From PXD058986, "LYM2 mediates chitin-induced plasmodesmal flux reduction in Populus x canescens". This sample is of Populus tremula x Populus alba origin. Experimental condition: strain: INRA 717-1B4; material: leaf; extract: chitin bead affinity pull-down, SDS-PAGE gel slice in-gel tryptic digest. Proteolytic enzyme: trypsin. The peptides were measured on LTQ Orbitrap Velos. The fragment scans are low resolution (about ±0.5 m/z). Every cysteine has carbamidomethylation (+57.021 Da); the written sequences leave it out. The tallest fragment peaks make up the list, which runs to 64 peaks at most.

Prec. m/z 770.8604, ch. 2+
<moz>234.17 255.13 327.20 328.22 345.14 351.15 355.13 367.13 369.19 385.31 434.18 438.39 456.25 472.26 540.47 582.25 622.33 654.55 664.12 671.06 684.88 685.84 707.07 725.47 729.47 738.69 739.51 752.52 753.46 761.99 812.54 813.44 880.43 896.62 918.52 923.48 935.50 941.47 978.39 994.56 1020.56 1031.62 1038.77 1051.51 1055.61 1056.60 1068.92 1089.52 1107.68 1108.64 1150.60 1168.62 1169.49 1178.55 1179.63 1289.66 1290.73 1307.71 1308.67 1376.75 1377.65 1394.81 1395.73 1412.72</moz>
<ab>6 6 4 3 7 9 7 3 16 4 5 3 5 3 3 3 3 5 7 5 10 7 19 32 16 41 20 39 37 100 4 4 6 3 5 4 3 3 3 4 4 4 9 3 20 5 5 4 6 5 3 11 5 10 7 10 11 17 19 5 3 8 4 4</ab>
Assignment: ESGVINEENIAESK, carrying a sodium ion in place of a proton (+21.982 Da) at an undetermined site
Confidence: 90%
Precursor neutral mass: 1539.706 Da
Peak annotations:
- 234.17: y(2)
- 729.47: b(7)
- 761.99: parent-18(2+)
- 812.54: y(7)
- 880.43: b(8)
- 923.48: y(8)-18
- 941.47: y(8)
- 994.56: b(9)
- 1055.61: y(9)
- 1056.60: y(9) isotope
- 1089.52: b(10)-18
- 1107.68: b(10)
- 1108.64: b(10) isotope
- 1168.62: y(10)
- 1169.49: y(10) isotope
- 1178.55: b(11)
- 1179.63: b(11) isotope
- 1289.66: b(12)-18
- 1290.73: b(12)-17
- 1307.71: b(12)
- 1376.75: b(13)-18